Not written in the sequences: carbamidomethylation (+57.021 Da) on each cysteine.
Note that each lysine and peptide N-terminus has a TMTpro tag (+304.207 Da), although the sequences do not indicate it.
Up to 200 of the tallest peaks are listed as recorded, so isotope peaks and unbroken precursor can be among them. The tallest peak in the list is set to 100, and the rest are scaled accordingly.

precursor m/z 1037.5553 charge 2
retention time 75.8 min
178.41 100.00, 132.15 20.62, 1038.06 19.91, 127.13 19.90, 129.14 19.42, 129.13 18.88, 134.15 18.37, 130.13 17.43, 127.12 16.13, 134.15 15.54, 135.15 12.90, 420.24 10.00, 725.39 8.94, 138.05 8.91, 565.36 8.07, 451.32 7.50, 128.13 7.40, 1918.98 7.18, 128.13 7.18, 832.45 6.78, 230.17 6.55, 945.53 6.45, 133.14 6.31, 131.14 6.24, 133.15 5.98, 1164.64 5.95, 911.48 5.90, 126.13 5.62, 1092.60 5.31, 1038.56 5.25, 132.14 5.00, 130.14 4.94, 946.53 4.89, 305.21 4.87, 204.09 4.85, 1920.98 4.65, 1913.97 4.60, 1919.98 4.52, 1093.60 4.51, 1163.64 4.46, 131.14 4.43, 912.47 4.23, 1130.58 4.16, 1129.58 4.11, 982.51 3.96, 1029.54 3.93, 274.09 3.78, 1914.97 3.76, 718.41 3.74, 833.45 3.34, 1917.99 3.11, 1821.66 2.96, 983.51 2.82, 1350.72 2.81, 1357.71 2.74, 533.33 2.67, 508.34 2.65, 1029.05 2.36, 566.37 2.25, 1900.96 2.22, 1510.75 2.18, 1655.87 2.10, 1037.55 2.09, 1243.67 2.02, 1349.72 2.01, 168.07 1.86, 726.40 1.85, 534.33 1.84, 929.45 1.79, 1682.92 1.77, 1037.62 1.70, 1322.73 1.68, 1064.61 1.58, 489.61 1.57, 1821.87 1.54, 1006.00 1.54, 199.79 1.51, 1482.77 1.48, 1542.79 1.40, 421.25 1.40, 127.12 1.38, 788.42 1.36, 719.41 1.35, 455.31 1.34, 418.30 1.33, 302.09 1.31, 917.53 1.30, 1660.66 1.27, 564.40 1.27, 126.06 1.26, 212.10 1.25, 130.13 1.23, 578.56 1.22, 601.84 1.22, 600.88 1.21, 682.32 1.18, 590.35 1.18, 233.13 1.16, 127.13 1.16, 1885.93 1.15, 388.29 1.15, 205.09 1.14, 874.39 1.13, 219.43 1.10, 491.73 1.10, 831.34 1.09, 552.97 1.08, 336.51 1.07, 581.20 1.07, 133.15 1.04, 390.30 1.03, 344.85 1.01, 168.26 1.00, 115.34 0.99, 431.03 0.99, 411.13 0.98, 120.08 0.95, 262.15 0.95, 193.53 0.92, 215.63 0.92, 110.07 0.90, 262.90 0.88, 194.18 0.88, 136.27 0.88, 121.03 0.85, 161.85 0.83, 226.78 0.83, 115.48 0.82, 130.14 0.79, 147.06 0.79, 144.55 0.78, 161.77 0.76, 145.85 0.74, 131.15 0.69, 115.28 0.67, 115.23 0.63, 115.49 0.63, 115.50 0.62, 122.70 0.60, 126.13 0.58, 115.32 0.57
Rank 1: DLGQNIFAWCGGK (0.99)
PTMs: only the fixed ones
Formula: C81[13C]14H146N20[15N]4O25S
Mass error: -0.1 ppm
Bond coverage: 12 of 12
Taxon: Homo sapiens
Observed mass: 2073.096 Da
Termini: one end was not made by the enzyme
Order not shown by the fragments: none
Peaks accounted for:
imm F: 120.08
tag reporter: 126.13
tag reporter: 126.13
tag reporter: 127.12
tag reporter: 127.12
tag reporter: 127.13
tag reporter: 127.13
tag reporter: 128.13
tag reporter: 128.13
tag reporter: 129.13
tag reporter: 129.14
tag reporter: 130.13
tag reporter: 130.13
tag reporter: 130.14
tag reporter: 130.14
tag reporter: 131.14
tag reporter: 131.14
tag reporter: 131.15
tag reporter: 132.14
tag reporter: 132.15
tag reporter: 133.14
tag reporter: 133.15
tag reporter: 133.15
tag reporter: 134.15
tag reporter: 134.15
tag reporter: 135.15
intact tag: 305.21
b1+: 420.24
b1+ isotope: 421.25
y1+: 451.32
y2+: 508.34
b2+: 533.33
b2+ isotope: 534.33
y3+: 565.36
y3+ isotope: 566.37
b3+: 590.35
b4+: 718.41
b4+ isotope: 719.41
y4+: 725.39
y4+ isotope: 726.40
b5+: 832.45
b5+ isotope: 833.45
y5+: 911.48
y5+ isotope: 912.47
a6+: 917.53
b6+: 945.53
b6+ isotope: 946.53
y6+: 982.51
y6+ isotope: 983.51
precursor-NH3++: 1029.05
precursor-NH3++ isotope: 1029.54
precursor++: 1037.55
a7+: 1064.61
b7+: 1092.60
b7+ isotope: 1093.60
y7+: 1129.58
y7+ isotope: 1130.58
b8+: 1163.64
b8+ isotope: 1164.64
b9+: 1349.72
b9+ isotope: 1350.72

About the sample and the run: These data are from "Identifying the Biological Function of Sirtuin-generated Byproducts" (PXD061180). Biological source: Homo sapiens. HCT116 NP-40 lysates treated 30 min with 1 mM metabolite or water, heated 48-58 °C, soluble fraction pooled, SP3 trypsin/LysC digestion, TMTpro labelling, basic RP fractionation (12 fractions), nanoLC-MS/MS on Orbitrap Fusion Lumos, HCD MS2. Conditions of this sample: strain: HCT116; material: cell lysate; extract: soluble fraction after 48-58 °C heat gradient; multiplexed treatments: water control, O-acetyl-ADP-ribose, ADP-ribose, nicotinamide, NAD, AMP (1 mM each). The protease used was trypsin. Instrument: Orbitrap Fusion Lumos, HCD.